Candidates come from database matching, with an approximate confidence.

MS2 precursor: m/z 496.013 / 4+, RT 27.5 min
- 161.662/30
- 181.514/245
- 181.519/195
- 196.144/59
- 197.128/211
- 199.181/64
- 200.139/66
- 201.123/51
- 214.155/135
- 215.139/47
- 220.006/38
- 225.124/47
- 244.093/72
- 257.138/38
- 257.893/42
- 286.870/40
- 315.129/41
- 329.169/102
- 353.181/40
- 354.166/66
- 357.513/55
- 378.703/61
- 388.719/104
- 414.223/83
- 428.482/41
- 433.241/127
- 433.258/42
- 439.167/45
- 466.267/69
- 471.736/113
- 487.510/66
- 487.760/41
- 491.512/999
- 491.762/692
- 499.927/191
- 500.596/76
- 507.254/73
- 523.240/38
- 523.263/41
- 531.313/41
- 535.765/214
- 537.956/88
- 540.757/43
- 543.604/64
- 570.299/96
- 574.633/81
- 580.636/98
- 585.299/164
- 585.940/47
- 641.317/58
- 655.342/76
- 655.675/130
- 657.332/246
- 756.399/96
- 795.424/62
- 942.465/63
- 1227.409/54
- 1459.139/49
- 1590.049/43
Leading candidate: QIEIAKEVGADAVSHGATGK
Conf.: very high, 99%
Runners-up: nothing close
Modified residues: none
Elemental formula: C84H141N25O30
Monoisotopic mass: 1980.0276 Da
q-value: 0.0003
Stretches of unproven order: Q1-I2, E3-I4, A5-E7, G16-K20
Interpreted peaks:
m/z 200.139: internal-AK
m/z 214.155: a2
m/z 225.124: b2-17
m/z 244.093: internal-GAD
m/z 315.129: internal-GADA
m/z 329.169: y7(2+)
m/z 353.181: b3-18
m/z 354.166: b3-17
m/z 357.513: y12(3+)
m/z 378.703: y8(2+)
m/z 414.223: y9(2+)
m/z 433.241: y5
m/z 466.267: b4-18
m/z 471.736: y10(2+)
m/z 491.512: precursor-18(4+)
m/z 491.762: precursor-17(4+)
m/z 499.927: y16(3+)
m/z 507.254: y11(2+)
m/z 535.765: y12(2+)
m/z 570.299: y6
m/z 580.636: y18(3+)
m/z 585.299: y13(2+)
m/z 657.332: y7
m/z 756.399: y8
m/z 795.424: b7-17
m/z 942.465: y10

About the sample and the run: This one is from Chlamydomonas reinhardtii. Experimental condition: strain: CC-4422 (dhc1b-3, mt+); genotype: dhc1b-3 temperature-sensitive dynein-2 heavy chain mutant; material: cilia; treatment: 34 °C for 10 hours, in situ DSSO cross-linking; medium: Tris-acetate-phosphate (TAP); extract: DSSO cross-linked peptides, size exclusion chromatography fraction; fraction: SEC C4. The digest was prepared with trypsin. What were the spectra measured on? Orbitrap Eclipse.